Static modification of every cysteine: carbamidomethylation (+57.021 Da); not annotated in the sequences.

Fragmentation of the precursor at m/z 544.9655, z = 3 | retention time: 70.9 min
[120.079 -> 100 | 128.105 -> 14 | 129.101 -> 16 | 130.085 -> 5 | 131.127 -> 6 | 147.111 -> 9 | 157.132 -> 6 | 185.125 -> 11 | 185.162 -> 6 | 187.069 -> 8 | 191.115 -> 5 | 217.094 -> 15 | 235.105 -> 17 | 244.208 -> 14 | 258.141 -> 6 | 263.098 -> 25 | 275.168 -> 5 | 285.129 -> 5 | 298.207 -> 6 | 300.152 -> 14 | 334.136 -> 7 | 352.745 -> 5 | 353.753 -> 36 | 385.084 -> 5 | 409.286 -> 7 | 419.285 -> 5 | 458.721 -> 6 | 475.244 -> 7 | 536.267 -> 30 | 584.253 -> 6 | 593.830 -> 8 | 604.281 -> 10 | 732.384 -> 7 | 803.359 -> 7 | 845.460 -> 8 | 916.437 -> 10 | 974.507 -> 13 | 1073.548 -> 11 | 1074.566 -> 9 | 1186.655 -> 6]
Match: FDALLVELKEAEQK
ID confidence: 0.99
Mods: none
Elemental formula: C74H121N17O24
Calculated mass: 1631.8770 Da
Mass error: -1.4 ppm
Matched intensity: 60%
Bond coverage: 10 of 13
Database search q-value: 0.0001
From protein: ATP synthase subunit d, mitochondrial (At3g52300, Q9FT52)
Precursor neutral mass: 1631.875 Da
Explained peaks: 147.111 is y1 | 275.168 is y2 | 475.244 is y4 | 604.281 is y5 | 732.384 is y6 | 845.460 is y7 | 974.507 is y8 | 1186.655 is y10 | 593.830 is y10^2+ | 263.098 is b2 | 334.136 is b3 | 129.101 is y1-18 | 130.085 is y1-17 | 258.141 is y2-17 | 235.105 is a2 | 157.132 is int. AL-28 | 185.125 is int. AL | 187.069 is int. DA | 298.207 is int. ALL | 300.152 is int. DAL | 120.079 is immonium F

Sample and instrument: The biological material was derived from Arabidopsis thaliana. The peptides come from proteins digested with trypsin. Instrument: Orbitrap Exploris 480, HCD.